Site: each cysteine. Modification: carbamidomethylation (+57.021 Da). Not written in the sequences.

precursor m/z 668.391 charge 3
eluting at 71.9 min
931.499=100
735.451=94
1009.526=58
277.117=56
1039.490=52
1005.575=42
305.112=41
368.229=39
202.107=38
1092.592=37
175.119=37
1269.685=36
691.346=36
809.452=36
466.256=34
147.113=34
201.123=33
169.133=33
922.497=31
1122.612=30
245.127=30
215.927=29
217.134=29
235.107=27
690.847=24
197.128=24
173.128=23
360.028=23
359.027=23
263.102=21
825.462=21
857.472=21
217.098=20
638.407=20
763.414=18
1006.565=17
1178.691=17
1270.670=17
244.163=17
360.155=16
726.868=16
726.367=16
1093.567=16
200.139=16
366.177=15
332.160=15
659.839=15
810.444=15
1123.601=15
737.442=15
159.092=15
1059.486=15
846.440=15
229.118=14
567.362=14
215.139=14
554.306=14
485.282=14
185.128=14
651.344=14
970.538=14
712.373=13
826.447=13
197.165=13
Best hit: GVHTFLGIPFAKPPVGPLR
Assignment confidence: 70%
Next best: something else - 30%
Peak annotations:
931.499=100 ?
735.451=94 y7
1009.526=58 ?
277.117=56 ?
1039.490=52 ?
1005.575=42 ?
305.112=41 ?
368.229=39 y7++
202.107=38 ?
1092.592=37 ?
175.119=37 y1
1269.685=36 ?
691.346=36 ?
809.452=36 ?
466.256=34 ?
147.113=34 ?
201.123=33 ?
169.133=33 ?
922.497=31 b9
1122.612=30 b11-H2O
245.127=30 ?
215.927=29 ?
217.134=29 ?
235.107=27 ?
690.847=24 ?
197.128=24 ?
173.128=23 ?
360.028=23 ?
359.027=23 ?
263.102=21 ?
825.462=21 b8
857.472=21 ?
217.098=20 ?
638.407=20 y6
763.414=18 ?
1006.565=17 ?
1178.691=17 y11
1270.670=17 ?
244.163=17 ?
360.155=16 ?
726.868=16 ?
726.367=16 ?
1093.567=16 ?
200.139=16 ?
366.177=15 ?
332.160=15 ?
659.839=15 ?
810.444=15 ?
1123.601=15 ?
737.442=15 ?
159.092=15 ?
1059.486=15 ?
846.440=15 ?
229.118=14 ?
567.362=14 ?
215.139=14 ?
554.306=14 ?
485.282=14 ?
185.128=14 ?
651.344=14 ?
970.538=14 ?
712.373=13 b7
826.447=13 ?
197.165=13 ?

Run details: The sample material stems from Mus musculus. The sample: strain: C57BL/6; material: jejunum enterocytes. Proteolysis: trypsin. Fragment ions were generated by HCD.